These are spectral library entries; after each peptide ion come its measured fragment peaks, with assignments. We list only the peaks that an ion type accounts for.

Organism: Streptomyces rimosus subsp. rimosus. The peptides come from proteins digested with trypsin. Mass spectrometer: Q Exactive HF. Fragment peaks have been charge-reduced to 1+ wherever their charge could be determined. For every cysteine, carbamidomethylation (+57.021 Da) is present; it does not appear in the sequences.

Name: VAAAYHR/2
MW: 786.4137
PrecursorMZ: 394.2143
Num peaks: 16
72.0817 100 immonium V
110.0720 34 immonium H
112.0874 11 immonium R-NH3
136.0760 4 immonium Y
143.1185 30 a2
158.0926 9 y1-NH3
171.1132 27 b2
175.1195 55 y1
242.1513 6 b3
273.6440 5 y4^2
309.1624 6 y5^2
312.1781 12 y2
475.2439 8 y3
546.2799 21 y4
617.3163 35 y5
688.3518 23 y6
P(correct): 99%

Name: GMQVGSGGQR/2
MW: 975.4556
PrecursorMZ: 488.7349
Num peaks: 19
72.0817 26 immonium V
84.0453 14 immonium Q-NH3
101.0717 82 immonium Q
104.0536 10 immonium M
112.0874 7 immonium R-NH3
158.0928 10 y1-NH3
161.0749 35 a2
175.1196 79 y1
189.0701 27 b2
226.1198 12 int. VGS-H2O
244.1304 13 int. VGS
317.1293 33 b3
417.2208 16 y4
504.2546 14 y5
561.2764 100 y6
660.3445 58 y7
770.3924 19 y8-H2O
771.3777 8 y8-NH3
788.4020 20 y8
P(correct): 99%

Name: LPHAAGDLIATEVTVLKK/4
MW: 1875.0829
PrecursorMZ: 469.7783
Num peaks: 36
130.0869 9 y1-NH3
145.0976 15 int. AT-CO
147.1132 18 y1
155.0819 16 int. AT-H2O
157.1340 18 int. IA-CO
173.0927 16 int. AT
173.1285 8 int. VT-CO
183.1136 9 int. VT-H2O
185.1290 21 int. IA
201.1239 21 int. VT
203.1034 16 int. TE-CO
209.1041 16 int. HA
211.1446 10 b2
213.0875 7 int. TE-H2O
231.0981 21 int. TE
235.1201 17 int. PH
242.1868 18 int. LK
275.2084 20 y2
286.1396 18 int. GDL
348.2032 10 b3
357.1769 10 int. AGDL
388.2939 20 y3
487.3629 13 y4
549.2438 23 int. PHAAGD
588.4105 51 y5
644.3180 9 b7-H2O
662.3270 100 b7
687.4792 47 y6
747.4156 32 a8
775.4122 84 b8
798.5083 16 y7-H2O
816.5205 42 y7
888.5012 8 b9
917.5676 39 y8
970.5956 22 y9-H2O
988.6037 15 y9
P(correct): 99%

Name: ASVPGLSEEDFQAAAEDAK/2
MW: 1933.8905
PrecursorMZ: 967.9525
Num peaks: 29
218.1501 11 y2
240.1311 8 b3-H2O
268.1658 12 int. PGL
333.1772 7 y3
337.1869 5 b4-H2O
355.1976 6 b4
394.2097 2 b5-H2O
445.1936 4 y4-NH3
462.2199 7 y4
484.2440 5 int. PGLSE
507.2947 2 b6-H2O
533.2571 14 y5
604.2944 13 y6
613.2841 6 int. PGLSEE
675.3325 15 y7
786.3652 4 y8-NH3
803.3899 7 y8
950.4588 9 y9
1065.4865 13 y10
1176.5168 2 y11-H2O
1194.5282 16 y11
1305.5583 2 y12-H2O
1323.5747 11 y12
1392.5985 2 y13-H2O
1410.6038 31 y13
1580.7073 10 y15
1659.7485 11 y16-H2O
1677.7618 100 y16
1776.8361 3 y17
P(correct): 99%

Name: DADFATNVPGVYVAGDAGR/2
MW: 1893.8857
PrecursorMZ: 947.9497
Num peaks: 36
175.1193 2 y1
187.0718 3 b2
216.0980 2 int. TN
219.1134 1 int. FA
232.1406 1 y2
235.1069 1 int. DF-CO
263.1029 1 int. DF
287.1349 1 int. ATN
302.0987 9 b3
303.1780 9 y3
315.1661 1 int. TNV
334.1399 3 int. ADF
386.2044 2 int. ATNV
421.1725 3 a4
449.1667 4 b4
520.2049 5 b5
546.2639 3 y6
603.2409 3 b6-H2O
621.2515 3 b6
645.3358 2 y7
717.2841 2 b7-H2O
718.2723 1 b7-NH3
735.2948 2 b7
808.3957 7 y8
816.3544 2 b8-H2O
817.3384 2 b8-NH3
834.3632 8 b8
907.4608 1 y9
964.4869 3 y10
1043.5283 1 y11-H2O
1044.5168 2 y11-NH3
1061.5389 100 y11
1160.6084 9 y12
1274.6503 9 y13
1375.6981 12 y14
1446.7375 5 y15
P(correct): 99%